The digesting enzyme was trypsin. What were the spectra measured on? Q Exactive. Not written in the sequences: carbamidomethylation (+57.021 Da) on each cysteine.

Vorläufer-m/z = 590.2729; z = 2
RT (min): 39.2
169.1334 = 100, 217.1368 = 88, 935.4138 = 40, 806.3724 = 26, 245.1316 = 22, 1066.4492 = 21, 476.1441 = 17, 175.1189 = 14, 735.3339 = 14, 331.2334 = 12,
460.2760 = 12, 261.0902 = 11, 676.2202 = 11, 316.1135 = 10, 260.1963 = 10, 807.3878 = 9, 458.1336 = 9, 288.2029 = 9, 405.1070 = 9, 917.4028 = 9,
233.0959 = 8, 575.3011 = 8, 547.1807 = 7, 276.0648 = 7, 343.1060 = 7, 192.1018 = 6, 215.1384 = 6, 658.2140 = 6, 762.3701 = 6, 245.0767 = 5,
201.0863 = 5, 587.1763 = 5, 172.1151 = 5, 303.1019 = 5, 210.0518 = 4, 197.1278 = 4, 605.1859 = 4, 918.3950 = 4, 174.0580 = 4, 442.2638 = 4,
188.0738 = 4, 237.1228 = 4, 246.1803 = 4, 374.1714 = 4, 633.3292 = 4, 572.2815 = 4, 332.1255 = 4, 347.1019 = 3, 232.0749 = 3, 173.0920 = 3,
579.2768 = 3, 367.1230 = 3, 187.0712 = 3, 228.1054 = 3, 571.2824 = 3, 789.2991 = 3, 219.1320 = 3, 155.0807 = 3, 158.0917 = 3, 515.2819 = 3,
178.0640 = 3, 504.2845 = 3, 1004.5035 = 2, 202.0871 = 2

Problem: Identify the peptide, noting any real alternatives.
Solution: IMEACDEAIK (0.99)

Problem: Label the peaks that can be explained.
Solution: 260.1963 -> y2 | 331.2334 -> y3 | 460.2760 -> y4 | 575.3011 -> y5 | 735.3339 -> y6 | 806.3724 -> y7 | 935.4138 -> y8 | 1066.4492 -> y9 | 245.1316 -> b2 | 374.1714 -> b3 | 442.2638 -> y4-H2O | 917.4028 -> y8-H2O | 217.1368 -> a2 | 173.0920 -> int. EA-CO | 201.0863 -> int. EA | 232.0749 -> int. AC | 233.0959 -> int. ME-CO | 245.0767 -> int. DE | 261.0902 -> int. ME | 276.0648 -> int. CD | 316.1135 -> int. DEA | 332.1255 -> int. MEA | 347.1019 -> int. ACD | 405.1070 -> int. CDE | 476.1441 -> int. EACD